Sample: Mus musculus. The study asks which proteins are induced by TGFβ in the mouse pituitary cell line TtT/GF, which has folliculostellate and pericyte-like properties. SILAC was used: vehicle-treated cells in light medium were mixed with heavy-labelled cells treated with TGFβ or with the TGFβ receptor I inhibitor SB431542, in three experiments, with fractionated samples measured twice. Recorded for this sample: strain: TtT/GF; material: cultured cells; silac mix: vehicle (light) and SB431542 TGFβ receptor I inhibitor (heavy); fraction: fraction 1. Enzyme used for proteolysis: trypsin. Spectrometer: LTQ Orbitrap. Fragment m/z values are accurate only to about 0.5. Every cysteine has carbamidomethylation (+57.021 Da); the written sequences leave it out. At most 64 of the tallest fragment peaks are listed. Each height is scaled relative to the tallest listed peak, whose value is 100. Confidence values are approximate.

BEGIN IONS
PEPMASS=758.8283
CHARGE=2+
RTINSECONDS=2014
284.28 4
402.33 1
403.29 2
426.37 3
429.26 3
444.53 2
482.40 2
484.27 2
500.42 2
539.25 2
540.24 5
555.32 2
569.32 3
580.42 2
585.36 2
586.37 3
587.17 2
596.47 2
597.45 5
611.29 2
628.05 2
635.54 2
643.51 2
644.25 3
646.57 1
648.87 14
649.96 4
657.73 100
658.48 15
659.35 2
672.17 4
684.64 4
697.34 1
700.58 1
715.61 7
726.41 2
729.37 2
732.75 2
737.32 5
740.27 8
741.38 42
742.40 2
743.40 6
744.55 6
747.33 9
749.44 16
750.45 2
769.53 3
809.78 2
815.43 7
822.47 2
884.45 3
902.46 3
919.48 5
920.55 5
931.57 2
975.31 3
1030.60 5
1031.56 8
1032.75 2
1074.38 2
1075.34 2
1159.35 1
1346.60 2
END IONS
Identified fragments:
  426.37 y4+
  540.24 y5+
  569.32 b6-H2O+
  580.42 y6-NH3+
  597.45 y6+
  648.87 y13-H2O++
  657.73 y13++
  726.41 y7-H2O+
  744.55 y7+
  749.44 parent-H2O++
  815.43 y8+
  902.46 b9-H2O+
  1031.56 y10+
  1032.75 y10+ isotope
Candidate: DSPGETDAFGNSEGK[+6.0201]
Reliability: almost certain, 99%
Alternatives: none
Modified residues: a heavy SILAC label on K15 | Elemental formula: C55[13C]6H91N17O28 | Calculated mass: 1515.6421 Da | Precursor error: -0.0 ppm | Intensity explained: 48% | Bond coverage: 7 of 14 | Protein: Glutaminase kidney isoform, mitochondrial (Gls, D3Z7P3)